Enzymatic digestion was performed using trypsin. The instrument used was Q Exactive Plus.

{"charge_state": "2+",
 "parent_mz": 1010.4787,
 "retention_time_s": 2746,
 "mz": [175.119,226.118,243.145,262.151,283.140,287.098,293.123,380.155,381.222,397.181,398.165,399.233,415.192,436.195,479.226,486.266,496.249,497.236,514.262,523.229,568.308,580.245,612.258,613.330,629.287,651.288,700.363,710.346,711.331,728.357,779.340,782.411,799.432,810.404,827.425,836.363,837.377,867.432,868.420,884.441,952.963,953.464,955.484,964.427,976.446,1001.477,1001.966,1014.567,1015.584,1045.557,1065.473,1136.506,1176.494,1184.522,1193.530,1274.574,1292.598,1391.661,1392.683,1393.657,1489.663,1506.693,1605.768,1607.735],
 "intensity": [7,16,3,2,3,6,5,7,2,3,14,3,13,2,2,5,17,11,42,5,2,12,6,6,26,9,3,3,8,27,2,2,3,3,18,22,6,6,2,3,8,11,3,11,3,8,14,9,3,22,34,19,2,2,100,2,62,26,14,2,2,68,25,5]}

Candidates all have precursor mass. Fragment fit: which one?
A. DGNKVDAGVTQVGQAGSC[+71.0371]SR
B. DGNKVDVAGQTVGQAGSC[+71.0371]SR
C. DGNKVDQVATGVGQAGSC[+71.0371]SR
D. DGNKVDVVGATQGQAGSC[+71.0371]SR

Candidate D: DGNKVDVVGATQGQAGSC[+71.0371]SR.

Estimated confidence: high
Marked peaks:
  175.119 y1
  243.145 internal NK
  262.151 y2
  287.098 b3
  397.181 b4-H2O
  398.165 b4-NH3
  399.233 internal GNKV
  415.192 b4
  436.195 y3
  486.266 a5
  496.249 b5-H2O
  497.236 b5-NH3
  514.262 b5
  523.229 y4
  580.245 y5
  612.258 b6-NH3
  629.287 b6
  651.288 y6
  700.363 a7
  710.346 b7-H2O
  711.331 b7-NH3
  728.357 b7
  779.340 y7
  799.432 a8
  810.404 b8-NH3
  827.425 b8
  836.363 y8
  867.432 y17²⁺
  884.441 b9
  952.963 y19²⁺
  953.464 y19²⁺+i
  955.484 b10
  964.427 y9
  1001.477 p-H2O²⁺
  1001.966 p-NH3²⁺
  1065.473 y10
  1136.506 y11
  1176.494 y12-NH3
  1193.530 y12
  1274.574 y13-H2O
  1292.598 y13
  1391.661 y14
  1489.663 y15-NH3
  1506.693 y15
  1605.768 y16